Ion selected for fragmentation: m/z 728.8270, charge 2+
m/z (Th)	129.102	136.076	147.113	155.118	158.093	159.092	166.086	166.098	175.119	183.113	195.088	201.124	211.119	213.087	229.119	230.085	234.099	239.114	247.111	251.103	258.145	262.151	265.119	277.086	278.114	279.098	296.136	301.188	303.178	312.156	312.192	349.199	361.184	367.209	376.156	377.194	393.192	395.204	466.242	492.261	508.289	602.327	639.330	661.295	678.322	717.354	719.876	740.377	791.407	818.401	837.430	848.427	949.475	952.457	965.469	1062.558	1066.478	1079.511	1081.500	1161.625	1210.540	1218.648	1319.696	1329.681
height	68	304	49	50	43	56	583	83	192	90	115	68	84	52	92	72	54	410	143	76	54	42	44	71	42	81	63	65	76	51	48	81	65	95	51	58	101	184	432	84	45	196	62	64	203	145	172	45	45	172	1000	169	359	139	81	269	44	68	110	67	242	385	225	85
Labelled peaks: y(1)-NH3 (158.093), y(1) (175.119), b(2)-CH4SO (183.113), b(2) (247.111), y(2) (262.151), b(3)-CH4SO (312.156), b(3) (376.156), y(3) (393.192), y(4) (492.261), y(5) (639.330), y(6) (740.377), y(7) (837.430), y(8) (952.457), y(9) (1081.500), y(10) (1210.540)
Match: VM[+15.9949]EEDPTFVMSR
Certainty: 0.99
Modifications: oxidation on M2
Calculated monoisotopic mass: 1455.6374 Da
Mass error: +1.4 ppm
Share of listed intensity explained: 27%
Bonds covered: 10 of 11
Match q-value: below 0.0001
Neutral mass: 1455.639 Da

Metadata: Species sampled: Fusobacterium nucleatum subsp. nucleatum ATCC 23726. Conditions of this sample: strain: ATCC 23726; material: cells; genome: NZ_CP028109.1. The enzyme used for digestion was trypsin. The mass spectrometer used was Orbitrap Fusion, with HCD as the fragmentation method.